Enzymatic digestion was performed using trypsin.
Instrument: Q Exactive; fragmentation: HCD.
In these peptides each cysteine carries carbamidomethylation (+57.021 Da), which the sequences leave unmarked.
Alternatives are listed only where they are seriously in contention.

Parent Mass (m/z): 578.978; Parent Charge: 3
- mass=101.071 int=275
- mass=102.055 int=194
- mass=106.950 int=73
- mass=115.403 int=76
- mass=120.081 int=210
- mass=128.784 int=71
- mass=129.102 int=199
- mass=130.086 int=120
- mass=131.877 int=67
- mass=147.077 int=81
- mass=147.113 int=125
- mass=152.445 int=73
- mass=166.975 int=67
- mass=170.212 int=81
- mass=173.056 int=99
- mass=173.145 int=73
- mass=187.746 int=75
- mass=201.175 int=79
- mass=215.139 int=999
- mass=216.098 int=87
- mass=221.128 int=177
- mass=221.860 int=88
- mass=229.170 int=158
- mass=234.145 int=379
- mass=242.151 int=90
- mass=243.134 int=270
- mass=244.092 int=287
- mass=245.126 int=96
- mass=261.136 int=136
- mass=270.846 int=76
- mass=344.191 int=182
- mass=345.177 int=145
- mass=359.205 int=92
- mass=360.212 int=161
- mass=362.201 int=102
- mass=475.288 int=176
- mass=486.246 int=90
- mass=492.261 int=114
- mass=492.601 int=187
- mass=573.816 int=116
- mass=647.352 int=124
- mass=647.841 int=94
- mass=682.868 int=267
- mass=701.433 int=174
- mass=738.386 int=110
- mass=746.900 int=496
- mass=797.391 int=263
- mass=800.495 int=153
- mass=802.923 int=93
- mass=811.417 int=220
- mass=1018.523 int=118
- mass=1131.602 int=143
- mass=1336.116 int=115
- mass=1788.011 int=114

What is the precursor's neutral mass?
In daltons, 1733.912, from (m/z − 1.00728) × 3.

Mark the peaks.
147.113: y1; 234.145: y2; 362.201: y3; 475.288: y4; 573.816: y10^2+; 647.352: y11^2+; 682.868: y12^2+; 746.900: y13^2+; 811.417: y14^2+; 243.134: b2; 129.102: y1-H2O; 130.086: y1-NH3; 344.191: y3-H2O; 345.177: y3-NH3; 738.386: y13-NH3^2+; 215.139: a2; 173.056: internal GD; 216.098: internal QS; 242.151: internal IQ; 245.126: internal PF; 101.071: Imm-Q; 102.055: Imm-E; 120.081: Imm-F

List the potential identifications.
LEQAFRPFGDVIQSK
Chance of being right: 99%

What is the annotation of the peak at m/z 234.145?
m/z 234.145 = y2; the last 2 residues (SK), charge 1+.

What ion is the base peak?
m/z 215.139, ion a2, the first 2 residues (LE), charge 1+, minus CO.